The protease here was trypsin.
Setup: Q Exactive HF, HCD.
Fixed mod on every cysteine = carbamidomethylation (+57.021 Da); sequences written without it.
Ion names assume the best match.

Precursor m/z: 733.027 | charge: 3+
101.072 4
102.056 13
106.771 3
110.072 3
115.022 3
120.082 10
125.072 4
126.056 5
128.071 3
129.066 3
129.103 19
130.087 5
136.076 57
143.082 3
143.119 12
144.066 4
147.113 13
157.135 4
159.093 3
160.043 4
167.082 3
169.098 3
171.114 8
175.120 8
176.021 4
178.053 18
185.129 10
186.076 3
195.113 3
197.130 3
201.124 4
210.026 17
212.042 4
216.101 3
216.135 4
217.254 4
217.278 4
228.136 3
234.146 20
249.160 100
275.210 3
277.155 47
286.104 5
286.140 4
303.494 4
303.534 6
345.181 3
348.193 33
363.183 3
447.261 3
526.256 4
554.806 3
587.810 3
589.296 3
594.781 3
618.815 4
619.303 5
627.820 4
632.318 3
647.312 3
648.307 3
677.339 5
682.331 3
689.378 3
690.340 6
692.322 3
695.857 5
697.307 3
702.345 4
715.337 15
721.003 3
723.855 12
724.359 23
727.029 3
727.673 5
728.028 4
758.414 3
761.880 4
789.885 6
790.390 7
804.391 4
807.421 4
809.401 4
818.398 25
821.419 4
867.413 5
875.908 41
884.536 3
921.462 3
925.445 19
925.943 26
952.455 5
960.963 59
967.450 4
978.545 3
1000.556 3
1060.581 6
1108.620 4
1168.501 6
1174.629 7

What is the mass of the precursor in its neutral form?
Result 2196.059 Da; calc: (m/z − 1.00728) × 3.

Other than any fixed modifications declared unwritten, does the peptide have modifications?
No, none to report.

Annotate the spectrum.
y1 +K 147.113, y2 +S 234.146, y3 +E 363.183, y4 +Y 526.256, y7 +PAL 807.421, y9 +PR 1060.581, y10 +N 1174.629, y10^2 587.810, y12^2 +TD 695.857, y14^2 +GM 789.885, y15^2 +G 818.398, y16^2 +D 875.908, y17^2 +V 925.445, y18^2 +A 960.963, b2 +YI 277.155, b3 +A 348.193, b4 +V 447.261, b6 +DG 619.303, y1-H2O 129.103, y1-NH3 130.087, y2-H2O 216.135, y3-H2O 345.181, y7-NH3 790.390, y15-H2O^2 809.401, y18-NH3^2 952.455, a2 249.160, p-H2O^3 727.029, int AV-CO 143.119, int IA-CO 157.135, int PA 169.098, int AV 171.114, int IA 185.129, int AVD 286.140, immonium E 102.056, immonium Y 136.076, y17^2+i 925.943

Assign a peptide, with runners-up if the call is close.
- YIAVDGGMTDNPRPALYESK, 99%

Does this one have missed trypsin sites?
Missed sites: 0.

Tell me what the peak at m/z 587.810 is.
What appears at m/z 587.810 is y10^2, namely the last 10 residues (NPRPALYESK), charge 2+.